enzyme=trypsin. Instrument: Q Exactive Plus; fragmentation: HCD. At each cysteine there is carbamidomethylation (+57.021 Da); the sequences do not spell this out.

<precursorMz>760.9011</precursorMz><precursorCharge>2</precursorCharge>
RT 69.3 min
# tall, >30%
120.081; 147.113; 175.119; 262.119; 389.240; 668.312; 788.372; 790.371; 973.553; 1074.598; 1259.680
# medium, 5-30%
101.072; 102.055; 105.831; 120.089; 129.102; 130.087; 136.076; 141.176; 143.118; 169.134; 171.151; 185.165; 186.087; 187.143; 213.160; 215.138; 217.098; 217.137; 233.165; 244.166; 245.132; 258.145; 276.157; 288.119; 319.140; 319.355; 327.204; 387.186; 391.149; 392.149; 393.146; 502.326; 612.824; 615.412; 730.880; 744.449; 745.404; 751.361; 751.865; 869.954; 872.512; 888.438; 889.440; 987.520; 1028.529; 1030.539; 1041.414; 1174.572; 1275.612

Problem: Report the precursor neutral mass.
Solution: 1519.788 Da, found by subtracting 1.00728 from the m/z and multiplying the difference by 2.

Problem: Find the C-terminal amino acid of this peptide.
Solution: That is lysine (K).

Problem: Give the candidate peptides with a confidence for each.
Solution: FNGQTTQELILEK
Match confidence: confident

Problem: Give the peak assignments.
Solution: y1 at 147.113 | y2 at 276.157 | y3 at 389.240 | y4 at 502.326 | y5 at 615.412 | y6 at 744.449 | y7 at 872.512 | y8 at 973.553 | y9 at 1074.598 | y11 at 1259.680 | b2 at 262.119 | b3 at 319.140 | y1-H2O at 129.102 | y1-NH3 at 130.087 | y2-H2O at 258.145 | imm Q at 101.072 | imm E at 102.055 | imm F at 120.081

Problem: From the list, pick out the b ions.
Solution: b2 and b3.

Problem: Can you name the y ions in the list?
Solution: y1, y2, y3, y4, y5, y6, y7, y8, y9 and y11.